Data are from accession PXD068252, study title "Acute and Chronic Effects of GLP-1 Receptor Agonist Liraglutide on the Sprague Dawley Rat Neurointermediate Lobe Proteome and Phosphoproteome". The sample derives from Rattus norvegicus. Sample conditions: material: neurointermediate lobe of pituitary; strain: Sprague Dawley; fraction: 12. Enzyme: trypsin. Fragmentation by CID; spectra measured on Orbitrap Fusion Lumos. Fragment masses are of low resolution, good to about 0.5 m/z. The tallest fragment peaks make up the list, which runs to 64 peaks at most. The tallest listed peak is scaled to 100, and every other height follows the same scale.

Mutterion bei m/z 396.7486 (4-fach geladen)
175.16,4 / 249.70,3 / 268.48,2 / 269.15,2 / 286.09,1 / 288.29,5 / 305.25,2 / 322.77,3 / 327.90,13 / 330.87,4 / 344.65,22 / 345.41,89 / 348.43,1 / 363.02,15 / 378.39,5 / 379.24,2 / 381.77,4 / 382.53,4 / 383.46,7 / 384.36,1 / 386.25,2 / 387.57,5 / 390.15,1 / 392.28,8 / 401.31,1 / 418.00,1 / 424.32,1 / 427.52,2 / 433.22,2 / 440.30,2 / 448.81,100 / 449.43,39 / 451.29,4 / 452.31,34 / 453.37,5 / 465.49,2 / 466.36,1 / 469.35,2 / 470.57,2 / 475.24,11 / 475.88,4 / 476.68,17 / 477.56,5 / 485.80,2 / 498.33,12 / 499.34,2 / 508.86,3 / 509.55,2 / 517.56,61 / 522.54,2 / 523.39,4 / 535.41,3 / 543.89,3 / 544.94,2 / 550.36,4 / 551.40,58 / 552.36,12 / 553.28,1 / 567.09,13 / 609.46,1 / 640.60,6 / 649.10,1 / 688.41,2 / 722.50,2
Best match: [+304.2071]-FVHIERPILR (99%)
PTMs: a TMTpro tag on the N-terminus
Molecular formula: C68[13C]7H123N19[15N]2O16
Calculated mass: 1582.9632 Da
Error: +1.3 ppm
Explained intensity: 72%
Backbone bonds with an ion: 7 of 9
Taxon: Rattus norvegicus
Observed mass: 1582.965 Da
Stretches of unproven order: I4-E5, P7-I8
Peak identities: 175.16: y1; 249.70: y4²⁺; 288.29: y2; 327.90: y5²⁺; 344.65: b3²⁺; 345.41: y8³⁺; 363.02: b6³⁺; 448.81: y7²⁺; 452.31: b1; 453.37: b1 iso1; 498.33: y4; 499.34: y4 iso1; 517.56: y8²⁺; 523.39: a2; 543.89: b6²⁺; 551.40: b2; 552.36: b2 iso1; 567.09: y9²⁺; 688.41: b3